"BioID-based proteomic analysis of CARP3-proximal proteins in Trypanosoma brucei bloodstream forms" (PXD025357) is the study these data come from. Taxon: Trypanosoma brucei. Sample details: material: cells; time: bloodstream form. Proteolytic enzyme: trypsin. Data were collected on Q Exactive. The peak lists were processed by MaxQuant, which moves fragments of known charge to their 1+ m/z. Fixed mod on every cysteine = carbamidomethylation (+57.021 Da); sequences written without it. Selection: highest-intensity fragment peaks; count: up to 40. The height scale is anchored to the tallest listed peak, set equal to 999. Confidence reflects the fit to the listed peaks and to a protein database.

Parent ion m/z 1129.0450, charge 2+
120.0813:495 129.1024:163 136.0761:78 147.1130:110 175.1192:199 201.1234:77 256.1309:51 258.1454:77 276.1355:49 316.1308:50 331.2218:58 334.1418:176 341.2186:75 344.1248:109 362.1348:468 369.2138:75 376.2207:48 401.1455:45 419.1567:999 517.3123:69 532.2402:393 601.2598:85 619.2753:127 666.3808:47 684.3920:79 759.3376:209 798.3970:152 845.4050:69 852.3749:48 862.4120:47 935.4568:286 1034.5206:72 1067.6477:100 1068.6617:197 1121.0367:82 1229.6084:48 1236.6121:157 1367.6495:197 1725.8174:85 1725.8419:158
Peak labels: y1 at 147.1130, y3 at 376.2207, y7 at 798.3970, y8 at 935.4568, y9 at 1034.5206, y11 at 1236.6121, y12 at 1367.6495, y16 at 1725.8419, b3 at 362.1348, b4 at 419.1567, b5 at 532.2402, b6 at 619.2753, y1-H2O at 129.1024, y2-NH3 at 258.1454, b3-H2O at 344.1248, b4-H2O at 401.1455, b6-H2O at 601.2598, b8-H2O at 759.3376, a3 at 334.1418, int. IS at 201.1234, Imm-F at 120.0813, Imm-Y at 136.0761
Peptide call: [+27.9949]-EGFGISTGLMTTVHSYTATQK
P(correct): 0.90
Calculated mass: 2256.0732 Da; Bonds covered: 11 of 20; Observed mass: 2256.075 Da; Order not shown by the fragments: E1-F3, T7-L9, S15-A18, T19-Q20